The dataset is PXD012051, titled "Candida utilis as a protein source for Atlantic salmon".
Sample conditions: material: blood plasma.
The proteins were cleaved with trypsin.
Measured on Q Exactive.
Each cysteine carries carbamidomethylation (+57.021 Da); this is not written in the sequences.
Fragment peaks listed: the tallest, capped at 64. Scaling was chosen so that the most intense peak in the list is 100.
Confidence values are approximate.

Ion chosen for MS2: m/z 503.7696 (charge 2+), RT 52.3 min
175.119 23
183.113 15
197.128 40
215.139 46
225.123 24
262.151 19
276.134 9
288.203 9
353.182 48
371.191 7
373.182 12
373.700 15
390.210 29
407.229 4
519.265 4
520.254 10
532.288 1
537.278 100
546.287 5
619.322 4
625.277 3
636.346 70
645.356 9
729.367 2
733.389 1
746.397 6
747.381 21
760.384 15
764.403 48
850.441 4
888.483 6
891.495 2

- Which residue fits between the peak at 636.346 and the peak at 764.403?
  The distance between the peaks is 128.057, which fits the residue mass of glutamine (Q), 128.059.

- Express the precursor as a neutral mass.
  Neutral mass = 2 × (m/z − 1.00728) = 1005.525 Da.

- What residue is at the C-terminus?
  R = arginine.

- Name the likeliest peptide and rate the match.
  ELQVFQSR (prob. 99%)

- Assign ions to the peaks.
  175.119 is y1, 215.139 is a2, 225.123 is b2-H2O, 262.151 is y2, 276.134 is int FQ, 353.182 is b3-H2O, 371.191 is b3, 373.182 is y3-NH3, 373.700 is y6-H2O(2+), 390.210 is y3, 519.265 is y4-H2O, 520.254 is y4-NH3, 537.278 is y4, 619.322 is y5-NH3, 636.346 is y5, 746.397 is y6-H2O, 747.381 is y6-NH3, 764.403 is y6